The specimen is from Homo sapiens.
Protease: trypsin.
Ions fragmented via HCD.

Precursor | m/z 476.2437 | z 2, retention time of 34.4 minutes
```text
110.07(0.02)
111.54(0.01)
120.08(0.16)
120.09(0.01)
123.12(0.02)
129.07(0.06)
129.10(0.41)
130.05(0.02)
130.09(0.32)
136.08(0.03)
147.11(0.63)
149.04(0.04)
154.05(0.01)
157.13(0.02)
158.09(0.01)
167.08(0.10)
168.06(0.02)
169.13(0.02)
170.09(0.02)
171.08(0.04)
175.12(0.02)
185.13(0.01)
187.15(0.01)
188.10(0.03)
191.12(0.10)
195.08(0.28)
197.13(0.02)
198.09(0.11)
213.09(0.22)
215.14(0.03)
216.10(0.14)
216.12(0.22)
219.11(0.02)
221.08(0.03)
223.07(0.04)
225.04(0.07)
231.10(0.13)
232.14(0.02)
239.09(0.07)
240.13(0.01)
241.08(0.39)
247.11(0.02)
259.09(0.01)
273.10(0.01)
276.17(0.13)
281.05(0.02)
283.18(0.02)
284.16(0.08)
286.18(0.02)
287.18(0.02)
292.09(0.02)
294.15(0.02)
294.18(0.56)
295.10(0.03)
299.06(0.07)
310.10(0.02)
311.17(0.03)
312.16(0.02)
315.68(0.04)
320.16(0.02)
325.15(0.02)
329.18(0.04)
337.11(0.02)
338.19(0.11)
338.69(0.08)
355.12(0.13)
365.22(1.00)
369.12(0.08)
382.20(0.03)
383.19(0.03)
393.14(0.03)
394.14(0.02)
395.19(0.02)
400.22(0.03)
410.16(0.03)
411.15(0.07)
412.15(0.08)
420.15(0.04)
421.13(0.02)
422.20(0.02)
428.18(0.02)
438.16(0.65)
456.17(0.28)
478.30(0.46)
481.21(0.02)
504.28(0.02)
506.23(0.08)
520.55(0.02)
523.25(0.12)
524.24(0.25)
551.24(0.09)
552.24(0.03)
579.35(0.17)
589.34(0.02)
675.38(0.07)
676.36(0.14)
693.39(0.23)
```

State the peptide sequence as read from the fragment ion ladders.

The precursor, m/z 476.2437 with charge state 2+, has neutral mass 950.473 Da.

Reading the y ions from the C-terminus, with water plus a proton (19.018) as the start:
y1 147.11: +128.09 = K
y2 294.18: +147.07 = F
y3 365.22: +71.04 = A
y4 478.30: +113.08 = L/I
y5 579.35: +101.05 = T
y6 693.39: +114.04 = N
What remains between the final y ion and the whole peptide (MH+)? 258.09 = possibly E + E

So far the sequence reads <258.09>NTLAFK, with masses in place of the unread parts. I and L are not distinguished.

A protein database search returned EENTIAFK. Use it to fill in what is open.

258.09: EE, 258.085 by calculation
Calculated mass 950.471 Da; observed 950.473 Da.

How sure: 0.99
Fragment matches: imm(F) 120.08, y1-18 129.10, y1-17 130.09, y1 147.11, int(IA-28) 157.13, int(IA) 185.13, int(TI-28) 187.15, int(NT-28) 188.10, int(AF-28) 191.12, int(TI-18) 197.13, int(NT-18) 198.09, int(TI) 215.14, int(NT) 216.10, int(AF) 219.11, a2 231.10, b2-18 241.08, b2 259.09, y2-18 276.17, int(TIA) 286.18, y2 294.18, int(NTI-18) 311.17, int(NTI) 329.18, y6-18^2+ 338.19, y6-17^2+ 338.69, b3-18 355.12, y3 365.22, int(NTIA) 400.22, b4-18 456.17, y4 478.30, y5 579.35, y6-18 675.38, y6-17 676.36, y6 693.39